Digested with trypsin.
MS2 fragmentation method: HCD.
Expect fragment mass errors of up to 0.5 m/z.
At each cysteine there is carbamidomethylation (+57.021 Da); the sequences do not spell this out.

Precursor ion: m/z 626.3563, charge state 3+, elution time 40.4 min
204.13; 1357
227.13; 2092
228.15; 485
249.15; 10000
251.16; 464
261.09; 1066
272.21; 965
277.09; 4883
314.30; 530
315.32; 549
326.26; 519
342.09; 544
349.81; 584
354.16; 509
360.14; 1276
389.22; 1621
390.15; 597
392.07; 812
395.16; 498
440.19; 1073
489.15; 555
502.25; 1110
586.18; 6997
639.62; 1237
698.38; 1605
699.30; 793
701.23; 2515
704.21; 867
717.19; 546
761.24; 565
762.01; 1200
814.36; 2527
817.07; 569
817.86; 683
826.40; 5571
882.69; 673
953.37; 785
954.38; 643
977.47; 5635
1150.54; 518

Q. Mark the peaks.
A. y2 204.13 | y4 389.22 | y5 502.25 | y7 698.38 | y7²⁺ 349.81 | y13²⁺ 639.62 | y14²⁺ 704.21 | y15²⁺ 761.24 | y16²⁺ 826.40 | y17²⁺ 882.69 | b2 227.13 | y16-H2O²⁺ 817.07 | y4 13C 390.15 | y7 13C 699.30

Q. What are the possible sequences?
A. LIEDEGGRPLVPVIGQGK
Confidence: firm, 99%
Runners-up: -

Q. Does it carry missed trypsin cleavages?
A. Zero missed sites.

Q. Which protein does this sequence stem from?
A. Uncharacterized protein YxeQ (yxeQ, P54956), residues 55 to 72.

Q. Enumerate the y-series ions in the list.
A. y2, y4, y5, y7, y13, y14, y15, y16 and y17.

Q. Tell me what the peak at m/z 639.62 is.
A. At m/z 639.62 the ion is y13²⁺, which denotes the last 13 residues (GGRPLVPVIGQGK), charge 2+.